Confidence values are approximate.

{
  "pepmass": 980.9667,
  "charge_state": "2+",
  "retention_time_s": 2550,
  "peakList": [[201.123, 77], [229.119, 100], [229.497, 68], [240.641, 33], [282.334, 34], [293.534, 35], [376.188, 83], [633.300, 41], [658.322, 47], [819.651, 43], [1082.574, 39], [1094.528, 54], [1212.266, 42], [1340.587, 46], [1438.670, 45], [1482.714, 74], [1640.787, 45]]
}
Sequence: DIFFYNDQIFFSNYK
Chance of being right: 90%
Molecular formula: C96H125N19O26
Calculated mass: 1959.9043 Da
Precursor mass error: +7.4 ppm
Share of listed intensity explained: 39%
Backbone bonds with an ion: 4 of 14
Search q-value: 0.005
Stretches of unproven order: D1-I2, Y5-F10, F11-K15
Peaks accounted for: 201.123 is a2 | 229.119 is b2 | 376.188 is b3 | 658.322 is y5 | 1438.670 is y11

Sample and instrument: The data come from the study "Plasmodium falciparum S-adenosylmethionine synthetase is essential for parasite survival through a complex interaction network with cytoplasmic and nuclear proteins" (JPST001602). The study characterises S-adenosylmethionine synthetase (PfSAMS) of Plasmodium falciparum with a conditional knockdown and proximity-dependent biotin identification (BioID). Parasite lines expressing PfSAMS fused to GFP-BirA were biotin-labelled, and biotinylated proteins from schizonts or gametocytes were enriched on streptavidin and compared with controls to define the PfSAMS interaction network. Recorded for this sample: organism: Plasmodium falciparum; strain: NF54; extract: streptavidin pull-down of biotinylated proteins; method: nanoLC-MS/MS Orbitrap Exploris 480 DDA positive mode. The proteins were cleaved with trypsin. Frag. method: HCD.